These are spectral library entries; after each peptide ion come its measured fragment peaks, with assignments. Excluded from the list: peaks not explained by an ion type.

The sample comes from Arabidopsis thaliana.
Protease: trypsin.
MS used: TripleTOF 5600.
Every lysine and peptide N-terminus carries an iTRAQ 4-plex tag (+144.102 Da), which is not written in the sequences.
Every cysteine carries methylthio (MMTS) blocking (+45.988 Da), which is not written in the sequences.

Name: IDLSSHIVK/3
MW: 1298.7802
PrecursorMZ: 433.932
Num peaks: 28
230.195 9 a1
258.189 10 b1
291.211 88 y1
312.127 2 int SSH
320.713 7 y4++
338.179 2 int SHI
364.230 2 y5++
372.268 2 y2-H2O
373.217 66 b2
390.209 6 b6-H2O++
390.280 100 y2
399.212 26 b6++
427.927 4 parent-H2O+++
455.757 10 b7++
458.307 10 a3
464.288 4 y7++
486.303 29 b3
503.366 54 y3
521.807 3 y8++
555.324 28 b4-H2O
573.335 16 b4
632.373 5 a5
640.432 3 y4
642.357 34 b5-H2O
660.364 30 b5
727.460 2 y5
779.415 4 b6-H2O
797.429 8 b6
Assignment confidence: 99%

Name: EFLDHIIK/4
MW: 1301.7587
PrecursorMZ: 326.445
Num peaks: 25
225.098 22 int DH-CO
246.151 22 a1
251.146 5 int HI
253.090 79 int DH
274.145 35 b1
291.212 100 y1
294.849 5 y6+++
366.172 29 int LDH
393.221 4 a2
393.698 7 b5++
403.199 15 b2-H2O
404.299 87 y2
421.218 92 b2
432.769 4 y6-H2O++
506.302 5 a3
517.380 62 y3
631.323 6 b4-H2O
649.324 12 b4
654.428 15 y4
751.465 11 y5-H2O
769.454 88 y5
786.377 6 b5
882.544 24 y6
899.490 8 b6
1302.751 54 parent
Assignment confidence: 99%

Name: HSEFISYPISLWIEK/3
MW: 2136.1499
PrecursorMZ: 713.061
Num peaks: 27
282.165 24 b1
291.219 67 y1
298.177 20 int PIS
369.201 18 b2
402.254 48 y2-H2O
414.210 14 b6-H2O++
420.254 61 y2
498.241 40 b3
533.336 60 y3
553.273 20 b8++
644.336 26 b10-H2O++
645.313 51 b4
700.875 31 b11-H2O++
719.426 92 y4
730.405 20 a5
758.388 35 b5
802.914 24 b12++
827.423 99 b6-H2O
832.506 34 y5
845.423 52 b6
859.469 16 b13++
919.544 100 y6
990.478 18 b7-H2O
1008.491 33 b7
1129.686 44 y8
1218.624 18 b9
1418.767 15 b11
Assignment confidence: 99%